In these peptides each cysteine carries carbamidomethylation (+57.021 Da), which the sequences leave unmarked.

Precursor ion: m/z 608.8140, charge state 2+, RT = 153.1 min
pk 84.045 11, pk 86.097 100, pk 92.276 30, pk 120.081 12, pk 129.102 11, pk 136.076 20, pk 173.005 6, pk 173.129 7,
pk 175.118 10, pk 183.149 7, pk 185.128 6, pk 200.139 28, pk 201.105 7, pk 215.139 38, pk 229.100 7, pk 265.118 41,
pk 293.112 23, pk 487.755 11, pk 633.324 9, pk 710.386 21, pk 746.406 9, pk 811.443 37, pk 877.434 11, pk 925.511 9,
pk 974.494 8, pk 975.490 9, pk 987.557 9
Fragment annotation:
| m/z | ion |
|---|---|
| 175.118 | y1 |
| 633.324 | y5 |
| 746.406 | y6 |
| 877.434 | y7 |
| 974.494 | y8 |
| 487.755 | y8(2+) |
| 215.139 | a2 |
| 84.045 | imm E-H2O |
| 86.097 | imm L/I |
| 975.490 | y8+i |
Peptide call: EIPMLEEISR
Probability: 0.99
Mods: none | Error: -2.9 ppm | Backbone bonds with an ion: 5 of 9 | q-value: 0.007 | Residues whose order the peaks leave open: E1-I2, E6-S9

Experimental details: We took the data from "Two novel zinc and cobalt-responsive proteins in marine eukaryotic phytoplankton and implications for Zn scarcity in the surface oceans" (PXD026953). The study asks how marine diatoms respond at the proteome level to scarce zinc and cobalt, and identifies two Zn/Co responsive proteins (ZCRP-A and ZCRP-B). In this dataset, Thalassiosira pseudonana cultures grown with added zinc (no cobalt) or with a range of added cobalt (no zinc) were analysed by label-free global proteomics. Peptides were generated by digestion with trypsin. Data acquired on Q Exactive.